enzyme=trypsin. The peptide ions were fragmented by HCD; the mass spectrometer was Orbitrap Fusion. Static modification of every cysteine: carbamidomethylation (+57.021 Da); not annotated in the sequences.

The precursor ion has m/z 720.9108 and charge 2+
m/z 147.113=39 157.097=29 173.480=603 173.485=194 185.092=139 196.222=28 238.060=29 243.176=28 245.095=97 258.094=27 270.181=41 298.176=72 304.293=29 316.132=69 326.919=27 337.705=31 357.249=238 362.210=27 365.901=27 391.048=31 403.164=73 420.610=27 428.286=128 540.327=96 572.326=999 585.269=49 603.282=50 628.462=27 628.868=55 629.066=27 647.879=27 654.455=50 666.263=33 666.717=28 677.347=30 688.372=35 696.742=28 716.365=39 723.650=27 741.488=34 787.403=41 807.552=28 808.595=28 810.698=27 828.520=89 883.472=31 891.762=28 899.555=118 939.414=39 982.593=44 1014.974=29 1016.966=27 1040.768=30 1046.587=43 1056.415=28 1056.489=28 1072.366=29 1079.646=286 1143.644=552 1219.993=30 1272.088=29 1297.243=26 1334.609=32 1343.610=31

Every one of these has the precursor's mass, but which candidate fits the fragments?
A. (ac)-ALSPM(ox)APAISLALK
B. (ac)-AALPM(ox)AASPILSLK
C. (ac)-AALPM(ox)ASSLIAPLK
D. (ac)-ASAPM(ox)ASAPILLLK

Answer C: (ac)-AALPM(ox)ASSLIAPLK. The matched b and y ions number 1 for A, 9 for B, 13 for C and 1 for D.

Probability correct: 0.99
What each peak is: 147.113 is y1; 157.097 is a2; 185.092 is b2; 245.095 is int. PM(ox); 270.181 is a3; 298.176 is b3; 316.132 is int. PM(ox)A; 357.249 is y3; 403.164 is int. PM(ox)AS; 428.286 is y4; 540.327 is y11-CH4SO++; 572.326 is y11++; 603.282 is int. PM(ox)ASSL; 628.868 is y12++; 654.455 is y6; 741.488 is y7; 828.520 is y8; 899.555 is y9; 982.593 is y10-CH4SO; 1046.587 is y10; 1079.646 is y11-CH4SO; 1143.644 is y11